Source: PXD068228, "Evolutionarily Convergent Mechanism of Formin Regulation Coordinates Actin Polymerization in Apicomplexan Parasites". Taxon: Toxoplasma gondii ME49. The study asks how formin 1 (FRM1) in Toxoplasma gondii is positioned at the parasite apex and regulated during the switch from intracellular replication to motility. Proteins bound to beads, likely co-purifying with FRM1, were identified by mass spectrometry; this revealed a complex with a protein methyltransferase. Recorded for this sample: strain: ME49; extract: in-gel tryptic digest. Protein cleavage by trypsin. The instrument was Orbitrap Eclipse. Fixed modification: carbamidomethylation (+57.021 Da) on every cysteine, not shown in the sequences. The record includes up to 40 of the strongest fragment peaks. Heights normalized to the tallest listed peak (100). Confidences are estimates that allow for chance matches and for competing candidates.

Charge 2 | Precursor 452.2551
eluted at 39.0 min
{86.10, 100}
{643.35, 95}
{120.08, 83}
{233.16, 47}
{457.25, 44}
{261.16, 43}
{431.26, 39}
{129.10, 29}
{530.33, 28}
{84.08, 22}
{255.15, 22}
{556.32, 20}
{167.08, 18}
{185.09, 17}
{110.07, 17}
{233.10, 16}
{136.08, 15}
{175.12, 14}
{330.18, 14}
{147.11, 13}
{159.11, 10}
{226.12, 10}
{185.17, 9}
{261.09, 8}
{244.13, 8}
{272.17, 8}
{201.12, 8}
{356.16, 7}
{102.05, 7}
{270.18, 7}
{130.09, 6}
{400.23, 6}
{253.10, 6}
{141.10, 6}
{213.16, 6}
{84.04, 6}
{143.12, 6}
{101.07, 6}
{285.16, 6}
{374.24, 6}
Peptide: FLSVGGAPR 0.99
PTMs: none | Mass error: -1.9 ppm | Share of listed intensity explained: 63% | Bond coverage: 6 of 8 | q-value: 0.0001 | Source protein: Transmembrane protein (TGME49_285830, S8FBN3) | Species: Toxoplasma gondii | Observed mass: 902.496 Da | Order taken from the database: F1-L2, G6-A7
Fragment annotation: y1 at 175.12 | y2 at 272.17 | y4 at 400.23 | y5 at 457.25 | y6 at 556.32 | y7 at 643.35 | b2 at 261.16 | y2-17 at 255.15 | b3-18 at 330.18 | a2 at 233.16 | LS internal at 201.12 | GAP internal at 226.12 | SVG internal at 244.13 | VGGA internal at 285.16 | imm L/I at 86.10 | imm F at 120.08